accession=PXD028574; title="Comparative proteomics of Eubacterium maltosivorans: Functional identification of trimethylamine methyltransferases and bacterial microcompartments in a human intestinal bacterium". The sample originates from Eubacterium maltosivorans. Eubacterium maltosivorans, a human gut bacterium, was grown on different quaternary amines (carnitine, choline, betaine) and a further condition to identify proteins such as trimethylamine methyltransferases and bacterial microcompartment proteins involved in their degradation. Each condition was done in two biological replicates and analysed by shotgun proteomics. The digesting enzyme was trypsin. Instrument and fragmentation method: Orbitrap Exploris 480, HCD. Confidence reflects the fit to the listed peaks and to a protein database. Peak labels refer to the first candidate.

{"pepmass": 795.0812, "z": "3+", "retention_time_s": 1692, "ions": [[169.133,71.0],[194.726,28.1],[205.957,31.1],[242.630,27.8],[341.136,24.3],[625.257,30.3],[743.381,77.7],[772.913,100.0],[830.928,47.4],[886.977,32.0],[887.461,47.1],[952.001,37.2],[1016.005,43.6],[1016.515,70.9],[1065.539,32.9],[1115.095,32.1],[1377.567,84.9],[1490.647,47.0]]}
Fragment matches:
772.913,y14²⁺
886.977,y16²⁺ +ID
1016.005,y18²⁺ +EE
1065.539,y19²⁺ +V
1016.515,y18²⁺ M+1
Best hit: GVPVEEIDPQDNFIGLGRGDKK (confidence 60%)